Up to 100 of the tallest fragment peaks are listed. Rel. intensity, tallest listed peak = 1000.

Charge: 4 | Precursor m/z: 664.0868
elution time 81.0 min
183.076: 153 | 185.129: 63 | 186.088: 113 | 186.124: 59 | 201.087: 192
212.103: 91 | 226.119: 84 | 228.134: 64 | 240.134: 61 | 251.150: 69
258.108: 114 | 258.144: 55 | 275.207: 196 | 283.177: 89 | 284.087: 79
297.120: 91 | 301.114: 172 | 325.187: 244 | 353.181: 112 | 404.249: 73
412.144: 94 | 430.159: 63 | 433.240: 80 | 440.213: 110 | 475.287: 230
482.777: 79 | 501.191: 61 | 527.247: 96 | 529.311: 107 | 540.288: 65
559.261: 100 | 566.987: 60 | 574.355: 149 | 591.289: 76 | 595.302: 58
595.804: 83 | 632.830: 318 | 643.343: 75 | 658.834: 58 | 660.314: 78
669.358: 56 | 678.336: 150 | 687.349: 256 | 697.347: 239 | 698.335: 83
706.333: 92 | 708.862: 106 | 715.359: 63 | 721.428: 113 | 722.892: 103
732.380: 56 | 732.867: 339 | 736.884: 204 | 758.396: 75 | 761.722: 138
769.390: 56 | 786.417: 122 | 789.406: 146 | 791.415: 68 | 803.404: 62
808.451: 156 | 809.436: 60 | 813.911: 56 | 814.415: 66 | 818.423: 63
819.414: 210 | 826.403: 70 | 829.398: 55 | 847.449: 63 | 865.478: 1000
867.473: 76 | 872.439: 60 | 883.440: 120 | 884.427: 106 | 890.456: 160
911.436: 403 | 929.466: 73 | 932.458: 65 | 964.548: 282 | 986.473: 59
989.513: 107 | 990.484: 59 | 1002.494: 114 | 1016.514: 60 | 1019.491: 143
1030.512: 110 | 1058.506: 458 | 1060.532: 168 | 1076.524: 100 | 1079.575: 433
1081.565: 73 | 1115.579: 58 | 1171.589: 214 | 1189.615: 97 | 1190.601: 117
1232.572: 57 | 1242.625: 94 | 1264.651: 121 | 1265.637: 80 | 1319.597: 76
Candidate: EAGLSWREFLAEGQDVGSFVAEKK
Estimated confidence: high
Competing matches: none found
PTMs: none | Chemical formula: C119H181N31O38 | Calculated mass: 2652.3184 Da | Share of listed intensity explained: 56% | Bonds covered: 16 of 23 | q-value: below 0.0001 | Protein match: Eukaryotic translation initiation factor 4 gamma 1 (Eif4g1, Q6NZJ6) | Position in protein: 1398-1421 | Organism: Mus musculus | Neutral mass: 2652.318 Da | Residues the ladder does not order: E1-A2, S5-F9, G13-Q14
Assignments: 275.207 [y(2)], 404.249 [y(3)], 475.287 [y(4)], 574.355 [y(5)], 721.428 [y(6)], 808.451 [y(7)], 865.478 [y(8)], 433.240 [y(8)²⁺], 964.548 [y(9)], 482.777 [y(9)²⁺], 1079.575 [y(10)], 540.288 [y(10)²⁺], 1264.651 [y(12)], 632.830 [y(12)²⁺], 697.347 [y(13)²⁺], 732.867 [y(14)²⁺], 789.406 [y(15)²⁺], 761.722 [y(20)³⁺], 818.423 [y(22)³⁺], 201.087 [b(2)], 258.108 [b(3)], 1076.524 [b(9)], 1189.615 [b(10)], 595.302 [b(10)²⁺], 1190.601 [y(11)-NH3], 595.804 [y(11)-NH3²⁺], 183.076 [b(2)-H2O], 353.181 [b(4)-H2O], 440.213 [b(5)-H2O], 911.436 [b(8)-H2O], 1058.506 [b(9)-H2O], 1171.589 [b(10)-H2O], 1242.625 [b(11)-H2O], 185.129 [int LA], 186.088 [int GQ], 240.134 [int EK-H2O], 258.144 [int EK], 301.114 [int GQD], 430.159 [int EGQD], 559.261 [int SWRE]

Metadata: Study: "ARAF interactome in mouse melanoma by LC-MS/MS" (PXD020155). The sample material stems from Mus musculus. The sample: strain: NRAS-mutated mouse melanoma cells; material: cultured melanoma cells; medium: HAM F-12 with 10% fetal bovine serum; extract: anti-ARAF immunoprecipitation, on-bead tryptic digest. Digestion: trypsin. Which instrument and fragmentation? Q Exactive HF-X and HCD.